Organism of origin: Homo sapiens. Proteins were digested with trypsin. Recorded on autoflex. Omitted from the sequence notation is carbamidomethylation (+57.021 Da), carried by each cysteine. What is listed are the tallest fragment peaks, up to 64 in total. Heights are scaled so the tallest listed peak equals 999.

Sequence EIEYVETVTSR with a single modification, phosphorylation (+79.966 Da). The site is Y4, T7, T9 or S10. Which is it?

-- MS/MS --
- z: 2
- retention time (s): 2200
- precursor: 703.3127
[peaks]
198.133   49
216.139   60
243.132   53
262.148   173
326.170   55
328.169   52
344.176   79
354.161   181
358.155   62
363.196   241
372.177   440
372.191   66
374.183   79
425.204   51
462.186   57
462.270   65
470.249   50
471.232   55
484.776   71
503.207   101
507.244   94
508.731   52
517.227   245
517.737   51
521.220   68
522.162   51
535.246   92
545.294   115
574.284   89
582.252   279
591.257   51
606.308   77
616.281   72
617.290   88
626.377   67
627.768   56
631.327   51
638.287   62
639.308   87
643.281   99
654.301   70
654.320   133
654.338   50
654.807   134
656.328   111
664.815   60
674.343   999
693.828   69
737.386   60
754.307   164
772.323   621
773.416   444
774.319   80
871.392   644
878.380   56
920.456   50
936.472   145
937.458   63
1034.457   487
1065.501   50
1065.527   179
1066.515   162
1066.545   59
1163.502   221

The residue carrying it is T7: EIEYVET(ph)VTSR. There is a fit between y3 at 363.196 and y4 at 462.270 and T7, and none between y3 at 363.196 and y4 at 462.270 and T9. Putting the modification on T7 matches y5 at 643.281, y6 at 772.323 and y7 at 871.392; putting it on Y4 does not. T7 fits y2 at 262.148, y3 at 363.196 and y4 at 462.270; the alternative, S10, fails to.

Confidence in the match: 0.98
Fragment matches:
b2: 243.132
y2: 262.148
a3: 344.176
b3-H2O: 354.161
y3: 363.196
b3: 372.177
y4: 462.270
a4: 507.244
y8-H2O^2: 508.731
b4-H2O: 517.227
y8^2: 517.737
b4: 535.246
y5-H3PO4: 545.294
y9^2: 582.252
y5: 643.281
precursor-H3PO4^2: 654.320
y6-H3PO4: 674.343
y6-H2O: 754.307
y6: 772.323
y7-H3PO4: 773.416
y7: 871.392
y8-H3PO4: 936.472
y8: 1034.457
y9-H3PO4: 1065.527
y9: 1163.502